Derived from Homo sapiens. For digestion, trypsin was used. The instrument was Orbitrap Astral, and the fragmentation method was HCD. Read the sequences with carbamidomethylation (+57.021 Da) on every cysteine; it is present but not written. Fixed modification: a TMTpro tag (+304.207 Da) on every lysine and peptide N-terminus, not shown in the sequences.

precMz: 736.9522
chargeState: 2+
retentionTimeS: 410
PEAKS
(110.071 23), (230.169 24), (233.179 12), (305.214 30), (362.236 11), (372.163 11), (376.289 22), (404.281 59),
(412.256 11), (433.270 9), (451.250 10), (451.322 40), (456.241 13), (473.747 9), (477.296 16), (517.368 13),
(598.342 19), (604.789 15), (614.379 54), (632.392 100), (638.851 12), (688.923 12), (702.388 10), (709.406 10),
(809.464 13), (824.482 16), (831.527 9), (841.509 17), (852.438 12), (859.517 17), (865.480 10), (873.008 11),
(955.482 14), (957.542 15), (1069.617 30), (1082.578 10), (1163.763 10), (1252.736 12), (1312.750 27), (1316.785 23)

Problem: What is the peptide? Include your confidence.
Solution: VLDQVYK
Probability: 0.95

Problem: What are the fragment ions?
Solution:
m/z 305.214: intact tag
m/z 376.289: a1+
m/z 404.281: b1+
m/z 451.322: y1+
m/z 456.241: internal LDQV
m/z 517.368: b2+
m/z 614.379: y2+
m/z 632.392: b3+
m/z 824.482: y4-NH3+
m/z 831.527: a5+
m/z 841.509: y4+
m/z 859.517: b5+
m/z 1069.617: y6+

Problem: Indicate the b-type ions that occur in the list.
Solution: b1, b2, b3 and b5.